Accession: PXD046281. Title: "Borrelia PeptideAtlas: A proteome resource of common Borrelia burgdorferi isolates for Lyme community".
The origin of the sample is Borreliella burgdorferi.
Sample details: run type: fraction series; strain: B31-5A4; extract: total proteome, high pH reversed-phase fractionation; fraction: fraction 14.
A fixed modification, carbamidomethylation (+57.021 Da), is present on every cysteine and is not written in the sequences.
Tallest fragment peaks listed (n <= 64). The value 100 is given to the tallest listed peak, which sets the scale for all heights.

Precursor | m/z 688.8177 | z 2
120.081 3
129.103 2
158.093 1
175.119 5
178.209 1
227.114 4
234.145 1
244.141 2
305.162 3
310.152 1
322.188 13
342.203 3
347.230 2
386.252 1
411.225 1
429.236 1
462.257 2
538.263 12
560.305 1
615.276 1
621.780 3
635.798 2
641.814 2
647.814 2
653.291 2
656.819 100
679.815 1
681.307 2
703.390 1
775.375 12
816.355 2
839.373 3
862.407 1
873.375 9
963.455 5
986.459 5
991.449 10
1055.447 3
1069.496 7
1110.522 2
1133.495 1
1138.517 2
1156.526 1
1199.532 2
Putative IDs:
1. SRM(ox)LGYDSEFR - secure, 99%
PTMs: oxidation on M3
Precursor mass error: +1.3 ppm
Share of listed intensity explained: 84%
Order taken from the database: S1-R2, S8-E9
Assigned peaks:
120.081 → imm. F
158.093 → y1-NH3
175.119 → y1
227.114 → b2-NH3
244.141 → b2
305.162 → y2-NH3
322.188 → y2
538.263 → y4
653.291 → y5
656.819 → precursor-CH4SO++
679.815 → precursor-H2O++
775.375 → b7-CH4SO
816.355 → y6
839.373 → b7
862.407 → b8-CH4SO
873.375 → y7
986.459 → y8
991.449 → b9-CH4SO
1055.447 → b9
1069.496 → y9-CH4SO
1133.495 → y9
1138.517 → b10-CH4SO